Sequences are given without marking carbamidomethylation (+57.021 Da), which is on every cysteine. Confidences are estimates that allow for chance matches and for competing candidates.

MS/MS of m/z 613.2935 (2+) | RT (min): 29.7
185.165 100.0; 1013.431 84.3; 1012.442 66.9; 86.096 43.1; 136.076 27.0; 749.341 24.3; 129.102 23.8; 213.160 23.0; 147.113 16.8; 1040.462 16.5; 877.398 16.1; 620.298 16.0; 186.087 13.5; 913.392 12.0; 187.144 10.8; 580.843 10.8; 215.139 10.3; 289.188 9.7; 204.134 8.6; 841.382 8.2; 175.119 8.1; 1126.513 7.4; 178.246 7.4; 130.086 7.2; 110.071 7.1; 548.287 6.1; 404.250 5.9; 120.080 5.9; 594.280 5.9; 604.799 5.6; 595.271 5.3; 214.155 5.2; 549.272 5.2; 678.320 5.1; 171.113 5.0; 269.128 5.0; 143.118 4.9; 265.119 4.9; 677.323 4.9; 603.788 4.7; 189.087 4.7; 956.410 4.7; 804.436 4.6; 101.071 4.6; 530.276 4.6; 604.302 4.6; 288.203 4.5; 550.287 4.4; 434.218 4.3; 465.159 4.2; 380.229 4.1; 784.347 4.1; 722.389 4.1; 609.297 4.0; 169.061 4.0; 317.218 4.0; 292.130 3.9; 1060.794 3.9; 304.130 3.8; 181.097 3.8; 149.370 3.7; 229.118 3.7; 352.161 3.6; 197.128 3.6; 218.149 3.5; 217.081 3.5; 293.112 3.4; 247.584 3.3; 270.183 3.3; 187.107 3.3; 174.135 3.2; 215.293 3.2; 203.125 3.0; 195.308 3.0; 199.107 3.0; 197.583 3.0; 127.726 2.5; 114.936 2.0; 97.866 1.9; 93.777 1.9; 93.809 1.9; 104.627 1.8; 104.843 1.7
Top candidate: VIGDYEMQ[Deamidated]AAK
Assignment confidence: good
Modified residues: deamidation on Q8
Mass error: +2.3 ppm
Bond coverage: 9 of 10
Matched peaks: 185.165 [a2] | 1013.431 [y9] | 86.096 [immonium L/I] | 136.076 [immonium Y] | 129.102 [y1-H2O] | 213.160 [b2] | 147.113 [y1] | 289.188 [y3] | 841.382 [y7] | 1126.513 [y10] | 130.086 [y1-NH3] | 549.272 [y5] | 678.320 [y6] | 171.113 [int(IG)] | 143.118 [int(IG-CO)] | 265.119 [int(YE-CO)] | 677.323 [b6] | 956.410 [y8] | 218.149 [y2] | 293.112 [int(YE)] | 270.183 [b3]

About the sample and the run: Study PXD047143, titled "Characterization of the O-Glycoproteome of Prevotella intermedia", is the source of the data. The sample is from Prevotella intermedia ATCC 25611 = DSM 20706. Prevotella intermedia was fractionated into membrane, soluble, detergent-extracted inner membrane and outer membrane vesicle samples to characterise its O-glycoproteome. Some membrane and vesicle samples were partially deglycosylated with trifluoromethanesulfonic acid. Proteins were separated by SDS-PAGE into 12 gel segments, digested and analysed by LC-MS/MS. Sample details: strain: ATCC 25611. Proteins were digested with trypsin. Instrument for these spectra: Orbitrap Fusion Lumos.